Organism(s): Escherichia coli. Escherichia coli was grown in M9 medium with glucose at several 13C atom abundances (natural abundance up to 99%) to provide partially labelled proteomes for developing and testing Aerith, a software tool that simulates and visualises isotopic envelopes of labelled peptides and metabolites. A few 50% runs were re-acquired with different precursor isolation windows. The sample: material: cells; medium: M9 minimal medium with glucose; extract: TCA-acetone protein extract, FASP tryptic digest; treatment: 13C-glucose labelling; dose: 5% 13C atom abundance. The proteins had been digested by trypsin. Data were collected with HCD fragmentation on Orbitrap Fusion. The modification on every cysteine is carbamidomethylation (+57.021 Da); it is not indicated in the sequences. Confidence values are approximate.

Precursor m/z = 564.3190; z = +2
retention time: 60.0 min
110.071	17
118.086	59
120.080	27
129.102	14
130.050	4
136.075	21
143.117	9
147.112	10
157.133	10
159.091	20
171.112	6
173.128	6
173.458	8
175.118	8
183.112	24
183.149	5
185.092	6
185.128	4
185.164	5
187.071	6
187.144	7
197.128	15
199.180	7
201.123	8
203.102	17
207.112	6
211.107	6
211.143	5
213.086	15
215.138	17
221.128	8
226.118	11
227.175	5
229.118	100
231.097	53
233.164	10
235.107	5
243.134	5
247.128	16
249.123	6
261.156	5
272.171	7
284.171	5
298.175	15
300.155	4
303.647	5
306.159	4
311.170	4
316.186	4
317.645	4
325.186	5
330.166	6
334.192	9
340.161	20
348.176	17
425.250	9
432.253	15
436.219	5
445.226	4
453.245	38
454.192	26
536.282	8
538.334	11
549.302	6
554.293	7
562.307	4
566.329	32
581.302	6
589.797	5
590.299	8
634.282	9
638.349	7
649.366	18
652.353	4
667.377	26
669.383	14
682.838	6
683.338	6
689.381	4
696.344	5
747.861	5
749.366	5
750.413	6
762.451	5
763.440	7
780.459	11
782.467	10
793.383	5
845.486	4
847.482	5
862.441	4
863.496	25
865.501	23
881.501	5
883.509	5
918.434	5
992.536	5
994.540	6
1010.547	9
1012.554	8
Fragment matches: 118.086 = y1, 183.149 = a2, 211.143 = b2, 229.118 = y2-H2O, 247.128 = y2, 298.175 = internal-TLT-H2O, 316.186 = internal-TLT, 330.166 = y3-H2O, 340.161 = internal-PQN, 348.176 = y3, 425.250 = a4, 436.219 = b4-NH3, 445.226 = internal-TLTE, 453.245 = b4, 538.334 = a5, 549.302 = b5-NH3, 554.293 = internal-PQNIT, 562.307 = y5, 566.329 = b5, 649.366 = b6-H2O, 667.377 = b6, 762.451 = b7-H2O, 763.440 = b7-NH3, 780.459 = b7, 863.496 = b8-H2O, 881.501 = b8, 992.536 = b9-H2O, 1010.547 = b9
Likeliest peptide: LPQNITLTEV
Confidence: 99%
Molecular formula: C50H86N12O17
Calculated monoisotopic mass: 1126.6234 Da
Precursor mass error: +0.1 ppm
Intensity explained: 41%
Bonds covered: 7 of 9
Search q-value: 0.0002
Precursor neutral mass: 1126.623 Da